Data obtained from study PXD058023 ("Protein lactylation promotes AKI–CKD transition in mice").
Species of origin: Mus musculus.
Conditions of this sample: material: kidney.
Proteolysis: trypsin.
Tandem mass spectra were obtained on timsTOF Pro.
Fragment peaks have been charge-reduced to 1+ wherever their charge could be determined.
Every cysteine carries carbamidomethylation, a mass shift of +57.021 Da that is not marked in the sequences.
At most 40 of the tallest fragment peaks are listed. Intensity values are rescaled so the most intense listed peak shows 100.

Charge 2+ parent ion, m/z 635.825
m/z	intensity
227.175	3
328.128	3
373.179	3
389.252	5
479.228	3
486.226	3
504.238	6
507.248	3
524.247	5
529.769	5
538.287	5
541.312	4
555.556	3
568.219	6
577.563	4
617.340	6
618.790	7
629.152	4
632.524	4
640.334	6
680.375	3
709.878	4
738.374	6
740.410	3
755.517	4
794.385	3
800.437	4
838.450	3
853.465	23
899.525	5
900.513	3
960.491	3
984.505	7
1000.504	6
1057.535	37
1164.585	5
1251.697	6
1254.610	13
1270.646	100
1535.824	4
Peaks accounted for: y4 (524.247), y5 (738.374), y7 (1000.504), y8 (1057.535), precursor (1270.646)
Interpretation: NVGYVK(+86.04)YADR
Probability: 0.40
Precursor neutral mass: 1269.635 Da